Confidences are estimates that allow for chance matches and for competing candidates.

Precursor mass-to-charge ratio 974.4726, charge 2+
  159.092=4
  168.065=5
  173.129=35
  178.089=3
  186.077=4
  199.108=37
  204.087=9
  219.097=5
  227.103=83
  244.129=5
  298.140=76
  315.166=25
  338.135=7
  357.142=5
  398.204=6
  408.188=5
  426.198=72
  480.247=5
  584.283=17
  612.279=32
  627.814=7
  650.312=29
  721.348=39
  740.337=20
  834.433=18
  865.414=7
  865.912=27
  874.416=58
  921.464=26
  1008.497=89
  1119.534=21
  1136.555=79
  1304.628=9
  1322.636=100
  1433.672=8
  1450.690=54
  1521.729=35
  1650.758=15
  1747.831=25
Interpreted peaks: 219.10 -> y2, 650.31 -> y6, 721.35 -> y7, 834.43 -> y8, 921.46 -> y9, 1008.50 -> y10, 1136.56 -> y11, 1322.64 -> y12, 1450.69 -> y13, 1521.73 -> y14, 1650.76 -> y15, 1747.83 -> y16, 874.42 -> y16^2, 1119.53 -> y11-NH3, 1304.63 -> y12-H2O, 1433.67 -> y13-NH3, 865.91 -> y16-NH3^2, 480.25 -> b5-H2O, 173.13 -> a2, 199.11 -> int. PE-CO, 227.10 -> int. PE, 298.14 -> int. PEA, 426.20 -> int. PEAQ, 612.28 -> int. PEAQW, 740.34 -> int. PEAQWQ, 159.09 -> immonium W
Call: SIPEAQWQSSLARTSSAE
How sure: 0.99
Modifications: none; Chemical formula: C82H130N24O31; Theoretical neutral mass: 1946.9334 Da; Precursor error: -1.4 ppm; Intensity explained: 90%; Cleavages seen: 12 of 17; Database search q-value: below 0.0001; Protein: Fatty acid synthase (Fasn, P19096); Taxon: Mus musculus; Measured neutral mass: 1946.931 Da; Order not shown by the fragments: S1-I2, R13-S16, A17-E18

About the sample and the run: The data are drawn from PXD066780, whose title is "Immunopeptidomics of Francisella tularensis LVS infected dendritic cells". A protease was not used on the sample before the peptides were measured. MS instrument: Q Exactive.